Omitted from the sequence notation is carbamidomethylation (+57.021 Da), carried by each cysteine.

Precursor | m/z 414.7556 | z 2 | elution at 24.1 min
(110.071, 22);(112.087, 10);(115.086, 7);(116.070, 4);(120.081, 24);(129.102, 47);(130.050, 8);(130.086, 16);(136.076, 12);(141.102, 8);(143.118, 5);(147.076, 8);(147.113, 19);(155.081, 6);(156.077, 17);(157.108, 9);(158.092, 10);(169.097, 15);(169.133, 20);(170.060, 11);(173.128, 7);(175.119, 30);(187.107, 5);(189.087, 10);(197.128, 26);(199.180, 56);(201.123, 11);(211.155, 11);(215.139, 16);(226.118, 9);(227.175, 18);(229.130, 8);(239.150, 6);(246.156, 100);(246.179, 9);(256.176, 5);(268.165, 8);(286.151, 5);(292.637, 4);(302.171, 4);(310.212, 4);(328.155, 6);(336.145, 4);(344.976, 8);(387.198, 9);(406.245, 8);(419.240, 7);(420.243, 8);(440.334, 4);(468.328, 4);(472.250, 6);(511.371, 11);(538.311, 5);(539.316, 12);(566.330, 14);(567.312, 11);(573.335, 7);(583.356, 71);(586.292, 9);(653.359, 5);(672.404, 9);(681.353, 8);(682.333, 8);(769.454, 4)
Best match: RVLVDAR
Chance of being right: 0.99
Alternatives: -
Mods: none
Theoretical neutral mass: 827.4977 Da
Error: -1.3 ppm
Explained intensity: 34%
Cleavages seen: 5 of 6
Neutral mass: 827.497 Da
Interpreted peaks:
(110.071, 22) <unassigned>;(112.087, 10) <R-NH3 immonium>;(115.086, 7) <unassigned>;(116.070, 4) <unassigned>;(120.081, 24) <unassigned>;(129.102, 47) <unassigned>;(130.050, 8) <unassigned>;(130.086, 16) <unassigned>;(136.076, 12) <unassigned>;(141.102, 8) <unassigned>;(143.118, 5) <unassigned>;(147.076, 8) <unassigned>;(147.113, 19) <unassigned>;(155.081, 6) <unassigned>;(156.077, 17) <unassigned>;(157.108, 9) <y1-H2O+>;(158.092, 10) <y1-NH3+>;(169.097, 15) <unassigned>;(169.133, 20) <unassigned>;(170.060, 11) <unassigned>;(173.128, 7) <unassigned>;(175.119, 30) <y1+>;(187.107, 5) <unassigned>;(189.087, 10) <unassigned>;(197.128, 26) <unassigned>;(199.180, 56) <unassigned>;(201.123, 11) <unassigned>;(211.155, 11) <unassigned>;(215.139, 16) <unassigned>;(226.118, 9) <unassigned>;(227.175, 18) <unassigned>;(229.130, 8) <y2-NH3+>;(239.150, 6) <b2-NH3+>;(246.156, 100) <y2+>;(246.179, 9) <unassigned>;(256.176, 5) <b2+>;(268.165, 8) <unassigned>;(286.151, 5) <unassigned>;(292.637, 4) <unassigned>;(302.171, 4) <unassigned>;(310.212, 4) <unassigned>;(328.155, 6) <unassigned>;(336.145, 4) <unassigned>;(344.976, 8) <unassigned>;(387.198, 9) <unassigned>;(406.245, 8) <parent-NH3++>;(419.240, 7) <unassigned>;(420.243, 8) <unassigned>;(440.334, 4) <a4+>;(468.328, 4) <b4+>;(472.250, 6) <unassigned>;(511.371, 11) <unassigned>;(538.311, 5) <unassigned>;(539.316, 12) <unassigned>;(566.330, 14) <b5-NH3+>;(567.312, 11) <unassigned>;(573.335, 7) <y5+>;(583.356, 71) <b5+>;(586.292, 9) <unassigned>;(653.359, 5) <unassigned>;(672.404, 9) <y6+>;(681.353, 8) <unassigned>;(682.333, 8) <unassigned>;(769.454, 4) <unassigned>

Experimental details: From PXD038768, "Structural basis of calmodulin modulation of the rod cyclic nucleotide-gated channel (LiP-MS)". organism=Bos taurus. The sample: material: rod outer segment membranes. Enzyme: trypsin. MS2 spectra: HCD, acquired on Orbitrap Exploris 480.